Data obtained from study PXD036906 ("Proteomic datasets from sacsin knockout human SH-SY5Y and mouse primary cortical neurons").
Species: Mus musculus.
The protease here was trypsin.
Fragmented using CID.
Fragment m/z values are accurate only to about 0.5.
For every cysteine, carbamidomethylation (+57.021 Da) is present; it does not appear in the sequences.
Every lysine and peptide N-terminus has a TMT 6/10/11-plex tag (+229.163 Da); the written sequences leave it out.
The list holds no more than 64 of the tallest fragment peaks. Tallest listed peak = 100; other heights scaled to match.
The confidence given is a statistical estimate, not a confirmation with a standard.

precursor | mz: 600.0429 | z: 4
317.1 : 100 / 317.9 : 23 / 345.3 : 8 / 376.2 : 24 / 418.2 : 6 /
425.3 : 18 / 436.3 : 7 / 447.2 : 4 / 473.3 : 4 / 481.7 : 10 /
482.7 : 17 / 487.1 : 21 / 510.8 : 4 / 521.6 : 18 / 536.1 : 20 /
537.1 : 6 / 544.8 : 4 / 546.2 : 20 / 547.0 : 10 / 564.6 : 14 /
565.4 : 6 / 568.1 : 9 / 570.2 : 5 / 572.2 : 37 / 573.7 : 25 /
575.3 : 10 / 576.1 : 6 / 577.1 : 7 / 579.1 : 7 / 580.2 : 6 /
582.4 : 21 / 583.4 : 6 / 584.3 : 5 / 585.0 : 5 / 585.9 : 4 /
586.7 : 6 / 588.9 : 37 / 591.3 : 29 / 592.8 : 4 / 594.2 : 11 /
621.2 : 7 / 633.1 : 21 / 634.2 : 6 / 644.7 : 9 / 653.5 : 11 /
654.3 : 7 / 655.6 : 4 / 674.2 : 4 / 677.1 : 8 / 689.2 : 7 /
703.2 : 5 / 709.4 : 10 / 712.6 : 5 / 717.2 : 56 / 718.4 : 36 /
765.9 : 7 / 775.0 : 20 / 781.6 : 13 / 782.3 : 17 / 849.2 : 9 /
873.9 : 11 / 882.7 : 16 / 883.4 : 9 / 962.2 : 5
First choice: VSCLCLEENVESDPCK
Posterior probability: 99%
Modifications: only the fixed ones
Precursor mass error: -0.1 ppm
Matched intensity: 43%
Backbone bonds with an ion: 10 of 15
Protein match: Triple functional domain protein (Trio, Q0KL02)
Residues: 2220-2235
Measured neutral mass: 2396.142 Da
Matched peaks:
y3^2 317.1
y1 376.2
y6^2 482.7
y2 536.1
y2 M+1 537.1
y8^2 588.9
y3 633.1
y3 M+1 634.2
y9^2 653.5
b4 689.2
b10^2 717.2
y11^2 775.0
b11^2 781.6
b5 849.2
b13-H2O^2 873.9
b13^2 882.7
b6 962.2